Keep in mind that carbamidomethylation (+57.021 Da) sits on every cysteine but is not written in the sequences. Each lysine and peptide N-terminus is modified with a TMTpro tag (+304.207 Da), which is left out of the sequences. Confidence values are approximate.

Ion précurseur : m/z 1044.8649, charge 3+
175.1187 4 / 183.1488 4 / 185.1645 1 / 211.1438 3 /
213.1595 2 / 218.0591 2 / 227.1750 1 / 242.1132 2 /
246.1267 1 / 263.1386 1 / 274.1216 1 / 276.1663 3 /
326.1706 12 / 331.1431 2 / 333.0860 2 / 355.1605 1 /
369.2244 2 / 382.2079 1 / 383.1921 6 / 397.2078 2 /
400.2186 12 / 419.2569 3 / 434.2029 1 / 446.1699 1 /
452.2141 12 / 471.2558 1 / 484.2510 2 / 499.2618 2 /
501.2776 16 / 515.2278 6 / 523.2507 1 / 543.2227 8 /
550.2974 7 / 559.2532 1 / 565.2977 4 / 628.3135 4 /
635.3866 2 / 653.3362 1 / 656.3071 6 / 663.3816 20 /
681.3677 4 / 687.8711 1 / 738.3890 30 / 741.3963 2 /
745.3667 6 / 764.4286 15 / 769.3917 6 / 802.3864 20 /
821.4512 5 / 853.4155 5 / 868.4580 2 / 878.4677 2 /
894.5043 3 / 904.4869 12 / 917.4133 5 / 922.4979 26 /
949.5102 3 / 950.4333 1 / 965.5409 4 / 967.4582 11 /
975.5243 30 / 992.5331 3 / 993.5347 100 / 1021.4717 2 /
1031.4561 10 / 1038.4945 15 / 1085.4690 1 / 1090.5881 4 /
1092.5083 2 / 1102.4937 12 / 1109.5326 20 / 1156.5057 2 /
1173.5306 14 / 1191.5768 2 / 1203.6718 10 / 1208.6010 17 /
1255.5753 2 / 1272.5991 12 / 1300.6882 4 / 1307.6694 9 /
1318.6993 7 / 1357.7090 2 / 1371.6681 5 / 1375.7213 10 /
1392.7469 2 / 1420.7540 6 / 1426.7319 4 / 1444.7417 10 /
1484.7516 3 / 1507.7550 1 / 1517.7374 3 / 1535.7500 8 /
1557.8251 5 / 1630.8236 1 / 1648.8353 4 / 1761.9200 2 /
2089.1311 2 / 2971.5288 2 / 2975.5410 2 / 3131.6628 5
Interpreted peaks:
  175.12 y1
  276.17 y2
  501.28 y4
  745.37 y6
  802.39 y7
  917.41 y8
  1031.46 y9
  1102.49 y10
  1173.53 y11
  1272.60 y12
  1371.67 y13
  1484.75 y14
  419.26 b1
  550.30 b2
  663.38 b3
  764.43 b4
  821.45 b5
  922.50 b6
  993.53 b7
  1090.59 b8
  1203.67 b9
  1318.70 b10
  1375.72 b11
  1535.75 b12
  1648.84 b13
  1761.92 b14
  484.25 y4-NH3
  681.37 y6-CH4SO
  738.39 y7-CH4SO
  853.42 y8-CH4SO
  967.46 y9-CH4SO
  1038.49 y10-CH4SO
  1085.47 y10-NH3
  1109.53 y11-CH4SO
  1156.51 y11-NH3
  1208.60 y12-CH4SO
  1255.58 y12-NH3
  1307.67 y13-CH4SO
  1420.75 y14-CH4SO
  904.49 b6-H2O
  975.52 b7-H2O
  1300.69 b10-H2O
  1357.71 b11-H2O
  1517.74 b12-H2O
  1630.82 b13-H2O
  635.39 a3
  894.50 a6
  965.54 a7
  1507.76 a12
  183.15 int(PL-CO)
  185.16 int(LV-CO)
  211.14 int(PL)
  213.16 int(LV)
  218.06 int(GC)
  227.18 int(IL)
  246.13 int(CI-CO)
  274.12 int(CI)
  326.17 int(PLD)
  331.14 int(GCI)
  333.09 int(DGC)
  383.19 int(PLDG)
  397.21 int(APLD)
  446.17 int(LDGC)
  543.22 int(PLDGC)
  656.31 int(PLDGCI)
Hits:
1. NMITGTAPLDGCILVVAANDGPM(+15.99)PQTR (prob. 0.99)
Mods: oxidation on M23; Monoisotopic mass: 3131.5738 Da; Order not fixed by the main ion series: P22-M23, P24-Q25

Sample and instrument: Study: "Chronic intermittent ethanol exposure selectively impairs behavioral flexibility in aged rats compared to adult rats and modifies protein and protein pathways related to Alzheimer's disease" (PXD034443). Taxon: Rattus norvegicus. Conditions of this sample: material: hippocampus; time: aged (70 weeks old at start); tmt mix: ethanol gavage and water gavage rats; fraction: 17. Proteins were cut into peptides with trypsin. For these measurements the instrument was Q Exactive HF.